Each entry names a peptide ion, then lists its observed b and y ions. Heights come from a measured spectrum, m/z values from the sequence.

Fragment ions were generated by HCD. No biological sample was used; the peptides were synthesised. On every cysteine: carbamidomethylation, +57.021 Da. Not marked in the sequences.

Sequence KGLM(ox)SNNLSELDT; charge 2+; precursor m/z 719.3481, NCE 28
120.0655: I = 13 y1
235.0925: I = 42 y2
299.2078: I = 2 b3
348.1765: I = 13 y3
381.1842: I = 18 b7²⁺
437.7262: I = 21 b8²⁺
446.2432: I = 6 b4
477.2191: I = 2 y4
481.2422: I = 17 b9²⁺
533.2752: I = 3 b5
545.7635: I = 13 b10²⁺
564.2512: I = 4 y5
602.3055: I = 5 b11²⁺
647.3181: I = 5 b6
659.8190: I = 2 b12²⁺
761.3610: I = 43 b7
874.4451: I = 64 b8
961.4772: I = 32 b9
1090.5198: I = 100 b10
1203.6038: I = 29 b11
1318.6307: I = 3 b12

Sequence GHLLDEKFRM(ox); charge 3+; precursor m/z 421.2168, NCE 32
166.0532: I = 9 y1
195.0876: I = 100 b2
299.1625: I = 5 y4²⁺
308.1717: I = 44 b3
322.1544: I = 10 y2
363.6838: I = 7 y5²⁺
421.1973: I = 7 y6²⁺
469.2228: I = 46 y3
477.7393: I = 7 y7²⁺
534.2813: I = 4 y8²⁺
536.2827: I = 22 b5
597.3177: I = 11 y4
665.3253: I = 3 b6
726.3604: I = 3 y5
841.3873: I = 9 y6
954.4713: I = 2 y7

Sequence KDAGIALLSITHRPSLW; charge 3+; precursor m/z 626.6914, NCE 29
205.0972: I = 33 y1
244.1292: I = 16 b2
315.1663: I = 8 b3
318.1812: I = 10 y2
335.2001: I = 8 b7²⁺
372.1878: I = 2 b4
391.7422: I = 4 b8²⁺
398.2166: I = 22 y6²⁺
435.2582: I = 13 b9²⁺
448.7405: I = 37 y7²⁺
485.2718: I = 15 b5
502.2660: I = 30 y4
505.2825: I = 14 y8²⁺
542.3240: I = 11 b11²⁺
548.7985: I = 33 y9²⁺
556.3090: I = 32 b6
605.3406: I = 22 y10²⁺
610.8535: I = 2 b12²⁺
658.3671: I = 40 y5
661.8826: I = 10 y11²⁺
669.3930: I = 63 b7
688.9041: I = 38 b13²⁺
697.4012: I = 29 y12²⁺
737.4304: I = 2 b14²⁺
753.9432: I = 5 y13²⁺
780.9465: I = 8 b15²⁺
782.4771: I = 45 b8
795.4260: I = 67 y6
817.9725: I = 52 y15²⁺
837.4885: I = 26 b16²⁺
869.5091: I = 27 b9
875.4860: I = 100 y16²⁺
896.4737: I = 91 y7
982.5931: I = 5 b10
1009.5578: I = 18 y8
1083.6409: I = 3 b11
1096.5898: I = 47 y9
1209.6738: I = 13 y10
1322.7579: I = 3 y11
1393.7950: I = 3 y12

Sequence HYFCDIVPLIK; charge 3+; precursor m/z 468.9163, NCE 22
147.1128: I = 6 y1
235.6705: I = 16 y4²⁺
260.1969: I = 7 y2
285.2047: I = 6 y5²⁺
301.1295: I = 5 b2
304.6179: I = 6 b4²⁺
362.1314: I = 10 b5²⁺
373.2809: I = 2 y3
418.6734: I = 6 b6²⁺
448.1979: I = 8 b3
470.3337: I = 100 y4
569.4021: I = 69 y5
608.2286: I = 7 b4
682.4861: I = 12 y6
723.2555: I = 78 b5
797.5131: I = 8 y7
836.3396: I = 56 b6
935.4080: I = 6 b7

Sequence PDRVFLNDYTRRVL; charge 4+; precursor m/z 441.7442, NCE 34
132.1019: I = 5 y1
185.0977: I = 12 b3²⁺
213.0870: I = 3 b2
231.1703: I = 1 y2
234.6319: I = 6 b4²⁺
308.1661: I = 11 b5²⁺
322.7137: I = 3 y5²⁺
364.7081: I = 3 b6²⁺
369.1881: I = 22 b3
387.2714: I = 4 y3
404.2454: I = 77 y6²⁺
421.7296: I = 2 b7²⁺
461.7589: I = 16 y7²⁺
468.2565: I = 16 b4
479.2431: I = 5 b8²⁺
517.9633: I = 34 y12³⁺
518.7803: I = 80 y8²⁺
544.9584: I = 2 b13³⁺
556.3057: I = 100 y13³⁺
575.3224: I = 37 y9²⁺
615.3250: I = 28 b5
648.8566: I = 15 y10²⁺
698.3908: I = 8 y11²⁺
728.4090: I = 5 b6

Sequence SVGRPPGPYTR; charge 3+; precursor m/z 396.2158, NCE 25
175.1190: I = 2 y1
187.1077: I = 4 b2
394.2085: I = 3 y7²⁺
500.7698: I = 100 y9²⁺
550.3040: I = 6 y10²⁺
787.4097: I = 6 y7

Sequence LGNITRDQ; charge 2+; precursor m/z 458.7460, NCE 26
147.0764: I = 9 y1
171.1128: I = 23 b2
262.1034: I = 6 y2
285.1557: I = 49 b3
398.2398: I = 7 b4
418.2045: I = 13 y3
519.2521: I = 100 y4
632.3362: I = 36 y5
746.3792: I = 44 y6
770.4155: I = 5 b7
803.4006: I = 93 y7

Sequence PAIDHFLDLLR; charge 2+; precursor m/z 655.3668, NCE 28
169.0972: I = 100 b2
175.1190: I = 32 y1
282.1812: I = 28 b3
288.2030: I = 7 y2
397.2082: I = 67 b4
401.2871: I = 64 y3
455.2269: I = 3 b8²⁺
457.2664: I = 42 y7²⁺
511.7689: I = 3 b9²⁺
514.7798: I = 31 y8²⁺
516.3140: I = 17 y4
534.2671: I = 27 b5
571.3218: I = 84 y9²⁺
606.8404: I = 71 y10²⁺
629.3981: I = 35 y5
681.3355: I = 15 b6
776.4665: I = 41 y6
794.4196: I = 5 b7
909.4465: I = 16 b8
913.5254: I = 43 y7
1022.5306: I = 5 b9
1028.5524: I = 40 y8
1135.6146: I = 4 b10
1141.6365: I = 14 y9
1212.6736: I = 6 y10

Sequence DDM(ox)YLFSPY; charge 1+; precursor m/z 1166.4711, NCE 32
182.0812: I = 3 y1
279.1339: I = 32 y2
366.1660: I = 9 y3
378.0966: I = 100 b3
541.1599: I = 39 b4
654.2440: I = 17 b5
801.3124: I = 3 b6
888.3444: I = 2 b7